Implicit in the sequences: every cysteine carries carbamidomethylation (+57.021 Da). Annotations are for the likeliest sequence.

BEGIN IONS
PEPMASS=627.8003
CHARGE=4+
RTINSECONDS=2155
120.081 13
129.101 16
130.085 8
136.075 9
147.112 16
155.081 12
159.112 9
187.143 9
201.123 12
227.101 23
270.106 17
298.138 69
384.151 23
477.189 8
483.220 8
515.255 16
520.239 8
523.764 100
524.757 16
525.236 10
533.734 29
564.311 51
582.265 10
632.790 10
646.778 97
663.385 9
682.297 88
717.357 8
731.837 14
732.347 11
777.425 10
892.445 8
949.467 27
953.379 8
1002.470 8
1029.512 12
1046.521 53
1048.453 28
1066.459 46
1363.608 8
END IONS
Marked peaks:
y10^2+	523.764
b11^2+	646.778
b12^2+	682.297
b3-18	298.138
y10	1046.521
y5	564.311
b9	1066.459
b9^2+	533.734
b9-18	1048.453
y9	949.467
int PGDN	384.151
int PE	227.101
int PGD	270.106
y1-18	129.101
y1	147.112
y10-17^2+	515.255
b13^2+	731.837
imm F	120.081
y10-17	1029.512
int PG	155.081
int SL	201.123
y7	777.425
b10^2+	582.265
a2	159.112
y6	663.385
b8^2+	477.189
b8	953.379
y1-17	130.085
y8	892.445
int PGDNV	483.220
b12	1363.608
Hits: {"SVEM(+15.99)HHESLPEAVPGDNVGFNVK": "99%"}
Modified residues: oxidation on M4; Formula: C108H166N30O37S; Precursor mass error: -1.2 ppm; Matched intensity: 91%; Cleavages seen: 12 of 22; Neutral mass: 2507.172 Da; Stretches of unproven order: S1-S8, G19-V22

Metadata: The specimen is from Caenorhabditis elegans. Conditions of this sample: material: embryos; treatment: heat stress (26 °C); extract: GFP-Trap immunoprecipitation. The proteins had been digested by trypsin. Recorded with HCD fragmentation (instrument: Orbitrap Exploris 480).